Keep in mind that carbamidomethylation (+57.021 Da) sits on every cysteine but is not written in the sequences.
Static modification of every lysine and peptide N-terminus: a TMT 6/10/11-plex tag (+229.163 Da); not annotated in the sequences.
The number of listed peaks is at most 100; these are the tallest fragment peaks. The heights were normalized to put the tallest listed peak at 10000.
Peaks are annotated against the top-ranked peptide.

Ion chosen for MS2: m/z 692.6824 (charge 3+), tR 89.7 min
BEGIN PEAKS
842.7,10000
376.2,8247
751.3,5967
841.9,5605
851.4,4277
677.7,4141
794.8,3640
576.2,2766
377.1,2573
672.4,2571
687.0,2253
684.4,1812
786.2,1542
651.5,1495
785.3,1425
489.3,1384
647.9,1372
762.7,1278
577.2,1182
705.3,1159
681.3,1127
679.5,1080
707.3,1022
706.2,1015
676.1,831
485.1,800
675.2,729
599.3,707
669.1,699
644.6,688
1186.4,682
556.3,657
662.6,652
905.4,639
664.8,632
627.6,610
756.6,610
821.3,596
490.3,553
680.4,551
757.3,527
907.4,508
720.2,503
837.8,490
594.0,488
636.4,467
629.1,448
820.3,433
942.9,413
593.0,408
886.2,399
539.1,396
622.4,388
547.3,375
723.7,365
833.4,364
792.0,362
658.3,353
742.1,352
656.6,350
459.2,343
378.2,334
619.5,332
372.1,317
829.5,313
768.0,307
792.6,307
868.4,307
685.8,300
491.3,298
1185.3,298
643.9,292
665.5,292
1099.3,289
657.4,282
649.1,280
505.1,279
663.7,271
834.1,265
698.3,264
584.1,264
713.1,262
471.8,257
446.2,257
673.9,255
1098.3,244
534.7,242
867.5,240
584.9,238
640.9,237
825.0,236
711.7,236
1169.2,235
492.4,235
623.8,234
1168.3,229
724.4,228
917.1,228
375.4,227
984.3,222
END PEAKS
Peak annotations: 376.2 y1 +K | 489.3 y2 +I | 576.2 y3 +S | 705.3 y4 +E | 820.3 b5 | 1098.3 b7 +YD | 1185.3 b8 +S | 751.3 b10++ +WE | 794.8 b11++ +S | 785.3 b11-H2O++ | 841.9 b12-H2O++ | 377.1 y1 iso1 | 490.3 y2 iso1 | 577.2 y3 iso1
Possible sequences:
  NFDDVYDSWESIK | firm
Chemical formula: C89[13C]8H140N18[15N]2O30; Calculated mass: 2075.0253 Da; Intensity explained: 36%; Cleavages seen: 7 of 12; Organism: Mus musculus; Precursor neutral mass: 2075.025 Da

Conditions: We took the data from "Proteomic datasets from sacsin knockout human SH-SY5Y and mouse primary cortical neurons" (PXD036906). The biological material was derived from Mus musculus. The peptides come from proteins digested with trypsin. Fragmentation was done with CID. Low-resolution MS/MS; allow 0.5 m/z on fragment masses.